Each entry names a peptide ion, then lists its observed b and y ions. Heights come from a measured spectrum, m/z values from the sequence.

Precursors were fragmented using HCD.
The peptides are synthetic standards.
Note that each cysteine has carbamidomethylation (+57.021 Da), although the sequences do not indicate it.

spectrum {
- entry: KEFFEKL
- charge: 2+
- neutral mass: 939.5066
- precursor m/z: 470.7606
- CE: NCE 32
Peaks
132.102 <5455> [y_1]
258.145 <5000> [b_2]
260.197 <10000> [y_2]
389.239 <3183> [y_3]
405.213 <4545> [b_3]
536.308 <2728> [y_4]
552.282 <3638> [b_4]
681.324 <6365> [b_5]
683.376 <5910> [y_5]
809.419 <2272> [b_6]
812.419 <4545> [y_6]
}

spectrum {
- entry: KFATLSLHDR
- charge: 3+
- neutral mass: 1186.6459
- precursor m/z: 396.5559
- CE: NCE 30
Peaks
175.119 <4500> [y_1]
214.106 <4800> [y_3 2+]
270.648 <1400> [y_4 2+]
276.171 <500> [b_2]
290.146 <3301> [y_2]
314.164 <2400> [y_5 2+]
347.208 <300> [b_3]
370.706 <2400> [y_6 2+]
421.230 <3501> [y_7 2+]
427.205 <10000> [y_3]
448.255 <1500> [b_4]
456.749 <3799> [y_8 2+]
530.283 <3999> [y_9 2+]
540.289 <4199> [y_4]
561.340 <900> [b_5]
627.321 <9702> [y_5]
648.372 <700> [b_6]
740.405 <3301> [y_6]
761.456 <100> [b_7]
841.453 <3501> [y_7]
912.490 <1000> [y_8]
}

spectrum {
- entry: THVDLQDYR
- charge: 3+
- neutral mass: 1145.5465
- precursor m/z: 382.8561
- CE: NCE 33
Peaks
175.119 <3701> [y_1]
227.108 <100> [y_3 2+]
239.114 <5498> [b_2]
338.182 <10000> [y_2]
453.209 <8301> [y_3]
566.293 <700> [b_5]
581.268 <600> [y_4]
}

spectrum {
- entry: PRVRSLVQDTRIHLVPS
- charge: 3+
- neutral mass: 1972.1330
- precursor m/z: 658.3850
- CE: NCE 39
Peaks
106.050 <200> [y_1]
203.103 <10000> [y_2]
254.161 <400> [b_2]
255.169 <300> [b_4 2+]
298.685 <300> [b_5 2+]
302.171 <300> [y_3]
404.761 <200> [b_7 2+]
468.791 <200> [b_8 2+]
526.304 <3000> [b_9 2+]
552.314 <200> [y_5]
576.828 <100> [b_10 2+]
654.878 <500> [b_11 2+]
711.420 <300> [b_12 2+]
779.950 <1400> [b_13 2+]
836.492 <1000> [b_14 2+]
886.026 <400> [b_15 2+]
922.547 <400> [y_8]
1051.601 <500> [b_9]
}

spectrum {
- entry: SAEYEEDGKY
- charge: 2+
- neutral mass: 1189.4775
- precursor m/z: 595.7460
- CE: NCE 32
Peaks
159.076 <10000> [b_2]
182.081 <2800> [y_1]
288.119 <4800> [b_3]
310.176 <1801> [y_2]
367.198 <3101> [y_3]
451.182 <400> [b_4]
452.190 <500> [y_7 2+]
482.225 <2800> [y_4]
505.209 <200> [b_9 2+]
552.230 <800> [y_9 2+]
580.225 <300> [b_5]
611.267 <3000> [y_5]
740.310 <3799> [y_6]
903.373 <5400> [y_7]
1032.416 <3301> [y_8]
1103.453 <300> [y_9]
}

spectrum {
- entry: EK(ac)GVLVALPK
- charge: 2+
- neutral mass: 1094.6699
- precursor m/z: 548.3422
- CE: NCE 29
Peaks
147.113 <1600> [y_1]
244.166 <8701> [y_2]
300.155 <2000> [b_2]
357.177 <300> [b_3]
357.250 <2000> [y_3]
428.287 <2500> [y_4]
483.821 <800> [y_9 2+]
527.355 <3401> [y_5]
640.439 <7598> [y_6]
739.508 <1200> [y_7]
796.529 <10000> [y_8]
}